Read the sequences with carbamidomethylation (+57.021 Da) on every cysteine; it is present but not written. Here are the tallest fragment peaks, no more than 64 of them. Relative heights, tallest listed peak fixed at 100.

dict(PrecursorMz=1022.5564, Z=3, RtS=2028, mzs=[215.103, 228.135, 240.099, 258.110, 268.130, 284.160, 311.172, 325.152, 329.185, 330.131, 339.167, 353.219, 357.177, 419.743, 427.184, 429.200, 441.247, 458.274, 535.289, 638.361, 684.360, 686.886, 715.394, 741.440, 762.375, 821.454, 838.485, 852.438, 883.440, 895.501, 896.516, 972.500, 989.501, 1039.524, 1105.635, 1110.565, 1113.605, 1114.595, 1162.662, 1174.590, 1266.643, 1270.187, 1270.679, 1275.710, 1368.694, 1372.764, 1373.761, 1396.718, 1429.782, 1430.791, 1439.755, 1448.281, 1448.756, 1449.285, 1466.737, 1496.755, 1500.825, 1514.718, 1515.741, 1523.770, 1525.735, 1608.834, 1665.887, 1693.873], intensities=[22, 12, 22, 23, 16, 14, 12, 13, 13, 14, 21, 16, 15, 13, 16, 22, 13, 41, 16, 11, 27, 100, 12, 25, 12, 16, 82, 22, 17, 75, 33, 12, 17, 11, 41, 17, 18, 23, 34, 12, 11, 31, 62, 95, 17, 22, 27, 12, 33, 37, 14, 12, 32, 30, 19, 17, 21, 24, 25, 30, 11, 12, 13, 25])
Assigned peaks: 686.886 = y14²⁺, 1275.710 = y13, 838.485 = y8, 895.501 = y9, 1270.679 = y27²⁺ isotope, 1105.635 = y11, 458.274 = y4, 1430.791 = y15 isotope, 1162.662 = y12, 1429.782 = y15, 1270.187 = y27²⁺, 1373.761 = y14 isotope, 741.440 = y7, 1693.873 = b19, 1114.595 = b25²⁺, 258.110 = internal P[Oxidation]GS, 240.099 = internal P[Oxidation]GS-H2O, 1372.764 = y14, 339.167 = internal AGPP[Oxidation], 1500.825 = y16, 1113.605 = y24²⁺, 268.130 = internal GPP[Oxidation], 821.454 = y8-NH3, 535.289 = internal PP[Oxidation]GPLG, 357.177 = internal P[Oxidation]GSV, 1439.755 = y31-NH3²⁺, 284.160 = b3, 325.152 = internal GPP[Oxidation]G, 419.743 = y8²⁺, 441.247 = y4-NH3, 1448.281 = y31²⁺, 715.394 = y15²⁺, 972.500 = b22-NH3²⁺, 638.361 = y13²⁺
Top candidate: GLP[Oxidation]GSVGQQGRP[Oxidation]GATGLAGPP[Oxidation]GPLGPP[Oxidation]GLP[Oxidation]GLR
Estimated probability: 0.35
Close rivals: something else [0.65]

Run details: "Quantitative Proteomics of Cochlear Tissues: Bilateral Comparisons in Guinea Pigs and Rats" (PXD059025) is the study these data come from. Species listed for the study: Rattus norvegicus and Cavia porcellus. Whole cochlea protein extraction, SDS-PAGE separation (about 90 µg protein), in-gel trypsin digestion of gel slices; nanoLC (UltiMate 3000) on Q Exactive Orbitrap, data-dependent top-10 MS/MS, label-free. Proteins were digested with trypsin. Setup: Q Exactive, HCD.